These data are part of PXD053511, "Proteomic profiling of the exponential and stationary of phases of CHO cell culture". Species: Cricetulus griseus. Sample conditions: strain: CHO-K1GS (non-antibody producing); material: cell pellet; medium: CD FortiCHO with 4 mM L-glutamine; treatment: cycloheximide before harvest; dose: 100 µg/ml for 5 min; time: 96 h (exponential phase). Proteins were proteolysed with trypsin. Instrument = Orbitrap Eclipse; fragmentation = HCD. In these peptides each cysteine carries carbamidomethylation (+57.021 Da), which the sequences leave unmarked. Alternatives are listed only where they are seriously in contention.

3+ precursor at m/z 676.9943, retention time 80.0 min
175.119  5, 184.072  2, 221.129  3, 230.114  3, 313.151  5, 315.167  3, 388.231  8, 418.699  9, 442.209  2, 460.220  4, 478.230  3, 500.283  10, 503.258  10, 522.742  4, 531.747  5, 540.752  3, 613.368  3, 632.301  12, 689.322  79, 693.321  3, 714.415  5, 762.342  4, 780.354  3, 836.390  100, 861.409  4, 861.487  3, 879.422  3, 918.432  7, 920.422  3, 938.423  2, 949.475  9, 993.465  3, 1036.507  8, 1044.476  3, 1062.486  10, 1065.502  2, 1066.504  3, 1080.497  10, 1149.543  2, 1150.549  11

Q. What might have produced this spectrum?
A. AASTFSQSVNSLFGEDNVR
P(correct): 99%

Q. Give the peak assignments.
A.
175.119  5 y1+, 184.072  2 ?, 221.129  3 ?, 230.114  3 b3+, 313.151  5 b4-H2O+, 315.167  3 internal QSV, 388.231  8 y3+, 418.699  9 y7++, 442.209  2 ?, 460.220  4 b5-H2O+, 478.230  3 b5+, 500.283  10 ?, 503.258  10 y4+, 522.742  4 ?, 531.747  5 ?, 540.752  3 ?, 613.368  3 ?, 632.301  12 y5+, 689.322  79 y6+, 693.321  3 b7+, 714.415  5 ?, 762.342  4 b8-H2O+, 780.354  3 b8+, 836.390  100 y7+, 861.409  4 b9-H2O+, 861.487  3 ?, 879.422  3 b9+, 918.432  7 ?, 920.422  3 ?, 938.423  2 ?, 949.475  9 y8+, 993.465  3 b10+, 1036.507  8 y9+, 1044.476  3 ?, 1062.486  10 b11-H2O+, 1065.502  2 ?, 1066.504  3 ?, 1080.497  10 b11+, 1149.543  2 ?, 1150.549  11 y10+

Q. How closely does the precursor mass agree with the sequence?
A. Expected m/z 676.9922; deviation +3.1 ppm.

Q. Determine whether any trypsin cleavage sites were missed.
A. Count: 0.

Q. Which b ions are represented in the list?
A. b3, b5, b7, b8, b9, b10 and b11.